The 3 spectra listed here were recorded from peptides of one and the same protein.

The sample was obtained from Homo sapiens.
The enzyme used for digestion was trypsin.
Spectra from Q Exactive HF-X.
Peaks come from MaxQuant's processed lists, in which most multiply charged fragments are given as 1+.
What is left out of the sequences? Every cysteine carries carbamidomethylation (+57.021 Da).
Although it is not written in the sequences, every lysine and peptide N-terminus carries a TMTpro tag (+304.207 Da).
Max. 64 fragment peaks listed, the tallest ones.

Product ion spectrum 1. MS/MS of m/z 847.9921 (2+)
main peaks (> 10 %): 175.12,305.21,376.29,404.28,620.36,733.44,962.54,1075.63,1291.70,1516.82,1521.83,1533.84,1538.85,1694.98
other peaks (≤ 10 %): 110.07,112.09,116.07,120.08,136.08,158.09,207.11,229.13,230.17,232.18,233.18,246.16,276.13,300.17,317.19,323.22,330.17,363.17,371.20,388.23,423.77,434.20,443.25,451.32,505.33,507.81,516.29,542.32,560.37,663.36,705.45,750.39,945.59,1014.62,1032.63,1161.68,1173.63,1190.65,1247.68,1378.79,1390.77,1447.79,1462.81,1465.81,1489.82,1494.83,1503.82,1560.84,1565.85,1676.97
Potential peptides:
- VTDIIVSFQAAAR	99%
Peak annotations: {"112.09": "Imm-R-NH3", "120.08": "Imm-F", "158.09": "y1-NH3", "175.12": "y1", "229.13": "y2-NH3", "246.16": "y2", "276.13": "FQ internal", "300.17": "y3-NH3", "305.21": "tag ion", "317.19": "y3", "330.17": "TDI internal", "363.17": "SFQ internal", "371.20": "y4-NH3", "376.29": "a1", "388.23": "y4", "404.28": "b1", "434.20": "SFQA internal", "443.25": "TDII internal", "505.33": "b2", "516.29": "y5", "620.36": "b3", "663.36": "y6", "705.45": "a4", "733.44": "b4", "750.39": "y7", "945.59": "b6", "962.54": "y9", "1014.62": "b7-H2O", "1032.63": "b7", "1075.63": "y10", "1161.68": "b8-H2O", "1173.63": "y11-NH3", "1190.65": "y11", "1291.70": "y12", "1378.79": "b10", "1694.98": "prec"}

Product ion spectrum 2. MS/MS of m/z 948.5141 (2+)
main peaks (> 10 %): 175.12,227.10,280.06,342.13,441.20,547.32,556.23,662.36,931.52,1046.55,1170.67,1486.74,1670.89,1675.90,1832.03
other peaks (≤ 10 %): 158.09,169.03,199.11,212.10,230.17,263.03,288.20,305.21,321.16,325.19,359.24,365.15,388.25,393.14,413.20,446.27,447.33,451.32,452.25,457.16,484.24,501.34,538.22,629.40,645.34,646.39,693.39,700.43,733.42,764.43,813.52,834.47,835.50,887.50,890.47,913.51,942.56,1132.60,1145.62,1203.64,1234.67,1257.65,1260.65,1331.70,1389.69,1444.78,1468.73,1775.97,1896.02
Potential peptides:
- M[Oxidation]IQALELDPNLYR	99%
Peak annotations: {"158.09": "y1-NH3", "175.12": "y1", "305.21": "tag ion", "321.16": "y2-NH3", "325.19": "PNL internal", "452.25": "b1", "501.34": "b2-CH4SO", "547.32": "b2-H2O", "629.40": "b3-CH4SO", "645.34": "y5-NH3", "662.36": "y5", "693.39": "b3", "700.43": "b4-CH4SO", "764.43": "b4", "813.52": "b5-CH4SO", "890.47": "y7", "942.56": "b6-CH4SO", "1132.60": "y9", "1170.67": "b8-CH4SO", "1203.64": "y10", "1234.67": "b8", "1444.78": "y12", "1896.02": "prec"}

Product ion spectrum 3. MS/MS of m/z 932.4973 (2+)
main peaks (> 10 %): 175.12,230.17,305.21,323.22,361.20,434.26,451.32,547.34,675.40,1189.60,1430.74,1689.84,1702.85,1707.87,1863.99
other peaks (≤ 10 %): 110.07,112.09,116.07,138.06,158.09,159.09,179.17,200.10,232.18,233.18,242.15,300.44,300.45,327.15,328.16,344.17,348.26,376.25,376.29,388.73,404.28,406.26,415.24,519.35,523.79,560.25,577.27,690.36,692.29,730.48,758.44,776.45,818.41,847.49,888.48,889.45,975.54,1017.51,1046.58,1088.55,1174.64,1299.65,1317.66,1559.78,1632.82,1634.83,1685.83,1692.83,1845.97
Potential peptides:
- ELQTAQAQLSEWR	99%
Peak annotations: {"112.09": "Imm-R-NH3", "158.09": "y1-NH3", "159.09": "Imm-W", "175.12": "y1", "305.21": "tag ion", "328.16": "QAQ internal", "344.17": "y2-NH3", "361.20": "y2", "406.26": "a1", "434.26": "b1", "519.35": "a2", "547.34": "b2", "560.25": "y4-NH3", "577.27": "y4", "675.40": "b3", "690.36": "y5", "758.44": "b4-H2O", "776.45": "b4", "818.41": "y6", "847.49": "b5", "889.45": "y7", "975.54": "b6", "1017.51": "y8", "1046.58": "b7", "1088.55": "y9", "1174.64": "b8", "1189.60": "y10", "1299.65": "y11-H2O", "1317.66": "y11", "1430.74": "y12", "1863.99": "prec"}

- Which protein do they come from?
  Myosin-14 (MYH14, Q7Z406).